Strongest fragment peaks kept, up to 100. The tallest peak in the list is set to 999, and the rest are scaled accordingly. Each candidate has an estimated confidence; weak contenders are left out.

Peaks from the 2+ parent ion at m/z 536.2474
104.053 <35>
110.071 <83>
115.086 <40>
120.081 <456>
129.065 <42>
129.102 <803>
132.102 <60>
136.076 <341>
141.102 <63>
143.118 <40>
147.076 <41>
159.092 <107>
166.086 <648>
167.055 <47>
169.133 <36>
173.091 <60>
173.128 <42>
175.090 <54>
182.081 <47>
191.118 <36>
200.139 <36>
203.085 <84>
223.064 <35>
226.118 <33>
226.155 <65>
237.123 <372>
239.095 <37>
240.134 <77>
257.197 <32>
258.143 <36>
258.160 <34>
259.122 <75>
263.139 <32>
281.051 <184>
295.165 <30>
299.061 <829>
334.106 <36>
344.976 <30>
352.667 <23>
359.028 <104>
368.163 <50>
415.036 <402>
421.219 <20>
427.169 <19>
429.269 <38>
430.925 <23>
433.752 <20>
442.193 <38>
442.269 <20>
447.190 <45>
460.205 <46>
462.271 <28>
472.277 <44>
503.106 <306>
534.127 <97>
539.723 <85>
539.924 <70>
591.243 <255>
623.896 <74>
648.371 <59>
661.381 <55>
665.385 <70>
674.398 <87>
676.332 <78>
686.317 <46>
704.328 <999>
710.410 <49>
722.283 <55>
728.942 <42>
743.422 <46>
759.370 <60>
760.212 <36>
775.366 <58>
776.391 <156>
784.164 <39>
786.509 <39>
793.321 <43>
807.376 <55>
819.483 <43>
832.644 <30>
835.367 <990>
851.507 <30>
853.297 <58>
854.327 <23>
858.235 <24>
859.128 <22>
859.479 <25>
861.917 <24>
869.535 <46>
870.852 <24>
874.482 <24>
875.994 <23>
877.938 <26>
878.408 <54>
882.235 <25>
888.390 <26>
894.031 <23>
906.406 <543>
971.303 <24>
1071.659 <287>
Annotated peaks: 166.086 is y1 +F, 237.123 is y2 +A, 368.163 is y3 +M, 258.143 is b2 +KE, 460.205 is b4 +SD, 591.243 is b5 +M, 704.328 is b6 +I, 352.667 is b6 2+, 835.367 is b7 +M, 906.406 is b8 +A, 240.134 is b2-H2O, 442.193 is b4-H2O, 686.317 is b6-H2O, 888.390 is b8-H2O, 676.332 is a6, 807.376 is a7, 878.408 is a8, 175.090 is int(MA-CO), 203.085 is int(MA), 334.106 is int(SDM), 447.190 is int(SDMI), 104.053 is Imm-M, 120.081 is Imm-F
Possible identities: {"KESDMIMAF": "99%"}
Formula: C46H74N10O15S2 | Share of listed intensity explained: 44% | Bond coverage: 6 of 8 | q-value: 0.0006 | Neutral mass: 1070.480 Da

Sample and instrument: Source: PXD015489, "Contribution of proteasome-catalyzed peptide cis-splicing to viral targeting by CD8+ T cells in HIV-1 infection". The sample was obtained from Homo sapiens. Experimental condition: strain: C8166; material: T cell line cells; treatment: uninfected; extract: HLA class I-bound peptides (W6/32 immunoprecipitation). Digestion protocol: none (no protease). Spectra from Orbitrap Fusion Lumos.